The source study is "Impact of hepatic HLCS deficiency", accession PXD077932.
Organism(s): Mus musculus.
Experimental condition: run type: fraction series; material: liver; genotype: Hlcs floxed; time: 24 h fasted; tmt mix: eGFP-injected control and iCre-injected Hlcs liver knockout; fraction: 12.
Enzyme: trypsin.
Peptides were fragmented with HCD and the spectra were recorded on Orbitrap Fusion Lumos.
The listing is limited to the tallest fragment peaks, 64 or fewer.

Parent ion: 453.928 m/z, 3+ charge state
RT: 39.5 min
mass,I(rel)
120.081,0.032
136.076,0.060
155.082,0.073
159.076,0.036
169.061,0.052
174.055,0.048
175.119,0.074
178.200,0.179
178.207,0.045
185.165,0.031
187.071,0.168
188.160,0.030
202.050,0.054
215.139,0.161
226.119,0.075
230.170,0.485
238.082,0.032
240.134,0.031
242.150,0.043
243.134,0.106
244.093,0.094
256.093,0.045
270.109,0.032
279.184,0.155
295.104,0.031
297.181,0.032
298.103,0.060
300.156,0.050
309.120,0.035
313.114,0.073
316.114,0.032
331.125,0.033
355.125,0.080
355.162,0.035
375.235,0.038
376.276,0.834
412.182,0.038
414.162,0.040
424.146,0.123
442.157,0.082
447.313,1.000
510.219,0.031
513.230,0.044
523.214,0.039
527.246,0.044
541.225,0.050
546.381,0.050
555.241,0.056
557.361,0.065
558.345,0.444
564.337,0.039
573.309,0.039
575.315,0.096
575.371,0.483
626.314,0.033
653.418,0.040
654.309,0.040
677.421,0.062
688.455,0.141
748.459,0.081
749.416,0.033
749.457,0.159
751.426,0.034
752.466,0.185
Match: IEGEGSVLQAK[TMT6plex]
Probability: 0.99
Molecular formula: C56[13C]4H103N14[15N]O20
Bond coverage: 6 of 10
Species: Mus musculus
Observed mass: 1358.762 Da
Interpreted peaks:
376.276: y1
447.313: y2
575.371: y3
688.455: y4
243.134: b2
300.156: b3
557.361: y3-18
558.345: y3-17
555.241: b6-18
654.309: b7-18
215.139: a2
159.076: internal EG-28
169.061: internal EG-18
187.071: internal EG
242.150: internal LQ
244.093: internal GEG
298.103: internal EGE-18
316.114: internal EGE
331.125: internal GEGS
230.170: cleaved tag